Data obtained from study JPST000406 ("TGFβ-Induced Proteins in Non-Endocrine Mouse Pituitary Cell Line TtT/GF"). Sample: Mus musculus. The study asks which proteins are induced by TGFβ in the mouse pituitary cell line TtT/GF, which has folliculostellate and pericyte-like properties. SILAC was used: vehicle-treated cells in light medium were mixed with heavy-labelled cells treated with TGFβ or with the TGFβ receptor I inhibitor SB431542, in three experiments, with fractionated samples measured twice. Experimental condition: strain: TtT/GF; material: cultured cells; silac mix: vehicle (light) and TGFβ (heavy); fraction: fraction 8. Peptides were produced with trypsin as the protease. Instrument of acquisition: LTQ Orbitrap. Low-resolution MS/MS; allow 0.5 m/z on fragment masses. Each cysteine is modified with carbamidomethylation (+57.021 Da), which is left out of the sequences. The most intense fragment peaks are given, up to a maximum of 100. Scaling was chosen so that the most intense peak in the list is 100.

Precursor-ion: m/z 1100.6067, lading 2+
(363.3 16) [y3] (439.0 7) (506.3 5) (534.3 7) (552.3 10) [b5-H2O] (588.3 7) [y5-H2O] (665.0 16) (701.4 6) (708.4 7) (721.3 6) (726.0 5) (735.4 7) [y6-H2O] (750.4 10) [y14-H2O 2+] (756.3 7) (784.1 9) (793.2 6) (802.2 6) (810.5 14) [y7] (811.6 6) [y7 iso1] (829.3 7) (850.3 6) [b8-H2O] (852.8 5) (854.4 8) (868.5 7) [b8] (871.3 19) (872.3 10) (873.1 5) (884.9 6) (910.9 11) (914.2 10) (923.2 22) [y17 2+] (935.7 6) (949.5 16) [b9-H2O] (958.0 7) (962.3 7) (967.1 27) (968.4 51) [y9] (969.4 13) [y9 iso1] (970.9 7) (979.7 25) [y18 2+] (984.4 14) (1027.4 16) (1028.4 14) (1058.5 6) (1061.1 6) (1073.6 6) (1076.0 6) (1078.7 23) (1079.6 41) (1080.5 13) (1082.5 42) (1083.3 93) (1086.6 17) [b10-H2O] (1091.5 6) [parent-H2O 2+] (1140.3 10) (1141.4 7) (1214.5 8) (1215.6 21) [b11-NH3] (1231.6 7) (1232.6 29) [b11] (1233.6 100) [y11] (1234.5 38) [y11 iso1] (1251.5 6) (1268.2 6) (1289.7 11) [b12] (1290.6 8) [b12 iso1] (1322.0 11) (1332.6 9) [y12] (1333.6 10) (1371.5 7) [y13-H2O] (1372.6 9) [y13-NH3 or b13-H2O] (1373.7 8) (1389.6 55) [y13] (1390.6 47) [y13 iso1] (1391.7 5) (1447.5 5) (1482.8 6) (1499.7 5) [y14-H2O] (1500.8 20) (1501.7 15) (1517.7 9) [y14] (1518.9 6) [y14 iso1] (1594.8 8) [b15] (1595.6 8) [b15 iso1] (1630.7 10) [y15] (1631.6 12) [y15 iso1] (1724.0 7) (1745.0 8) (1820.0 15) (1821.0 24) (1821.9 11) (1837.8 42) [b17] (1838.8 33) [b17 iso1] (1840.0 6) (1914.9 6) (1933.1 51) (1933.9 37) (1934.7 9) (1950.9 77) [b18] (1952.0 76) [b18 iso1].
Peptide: EILTLLQGVHQGTGFQDIPK[Label:13C(6)] (0.99)
Modified residues: a heavy SILAC label on K20
Formula: C93[13C]6H160N26O30
Theoretical neutral mass: 2199.1995 Da
Intensity explained: 52%
Backbone bonds with an ion: 13 of 19
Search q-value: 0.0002
From protein: Translin (Tsn, Q62348)
Location: 37-56
Stretches of unproven order: E1-I2, T4-L5, H10-Q11, G14-F15, Q16-D17, P19-K20